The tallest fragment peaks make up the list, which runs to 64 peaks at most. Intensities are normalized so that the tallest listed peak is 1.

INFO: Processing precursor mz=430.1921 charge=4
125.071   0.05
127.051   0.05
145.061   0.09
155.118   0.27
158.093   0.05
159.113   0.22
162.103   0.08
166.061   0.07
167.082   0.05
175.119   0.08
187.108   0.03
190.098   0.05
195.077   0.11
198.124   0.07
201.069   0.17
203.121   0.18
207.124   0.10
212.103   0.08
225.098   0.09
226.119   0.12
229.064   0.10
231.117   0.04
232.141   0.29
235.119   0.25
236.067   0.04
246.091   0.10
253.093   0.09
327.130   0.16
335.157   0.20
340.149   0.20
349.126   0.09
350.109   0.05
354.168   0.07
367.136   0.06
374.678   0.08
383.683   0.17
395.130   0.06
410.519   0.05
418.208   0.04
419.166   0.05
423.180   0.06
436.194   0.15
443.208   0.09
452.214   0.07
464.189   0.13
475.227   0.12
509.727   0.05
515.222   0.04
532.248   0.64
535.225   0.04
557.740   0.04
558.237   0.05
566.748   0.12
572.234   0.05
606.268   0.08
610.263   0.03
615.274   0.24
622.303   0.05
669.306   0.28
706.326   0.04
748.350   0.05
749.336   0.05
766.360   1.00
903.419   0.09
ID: GSVMNPNDHPHGGGEGR
Certainty: 0.99
Modified residues: none
Molecular formula: C68H104N26O25S
Theoretical neutral mass: 1716.7387 Da
Error: +0.4 ppm
Explained intensity: 75%
Neutral mass: 1716.739 Da
Residues whose order the peaks leave open: G1-S2, V3-N5, G14-E15
Annotation: 766.36 (y8), 532.25 (y6), 232.14 (y2), 669.31 (y7), 235.12 (internal HP), 615.27 (y12(2+)), 159.11 (internal SV-CO), 335.16 (y7(2+)), 203.12 (internal VM-CO), 383.68 (y8(2+)), 327.13 (internal PND), 464.19 (internal PNDH), 566.75 (y11(2+)), 475.23 (y5), 226.12 (b3-H2O), 246.09 (internal MN), 207.12 (internal HP-CO), 253.09 (internal DH), 443.21 (y9-H2O(2+)), 903.42 (y9), 145.06 (b2), 225.10 (internal DH-CO), 374.68 (y8-H2O(2+)), 212.10 (internal NP), 175.12 (y1), 606.27 (y12-H2O(2+)), 452.21 (y9(2+)), 367.14 (internal NDH), 158.09 (y1-NH3), 558.24 (y11-NH3(2+)), 749.34 (y8-NH3), 410.52 (y12(3+)), 509.73 (y10(2+)), 127.05 (b2-H2O), 748.35 (y8-H2O), 231.12 (internal VM), 535.23 (internal PHGGGE), 515.22 (b16(3+)), 418.21 (y4), 557.74 (y11-H2O(2+)), 187.11 (internal SV)

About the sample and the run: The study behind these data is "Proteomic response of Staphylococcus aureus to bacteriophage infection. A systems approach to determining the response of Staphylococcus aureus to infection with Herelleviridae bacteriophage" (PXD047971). This sample is of Staphylococcus aureus origin. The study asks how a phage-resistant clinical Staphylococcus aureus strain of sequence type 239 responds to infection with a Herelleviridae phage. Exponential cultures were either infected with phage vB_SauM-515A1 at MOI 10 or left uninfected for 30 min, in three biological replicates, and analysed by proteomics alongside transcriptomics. Recorded for this sample: strain: SA191REV (sequence type 239); material: cells; medium: LB. Protein digestion was performed with trypsin. Analysis was carried out on Q Exactive HF.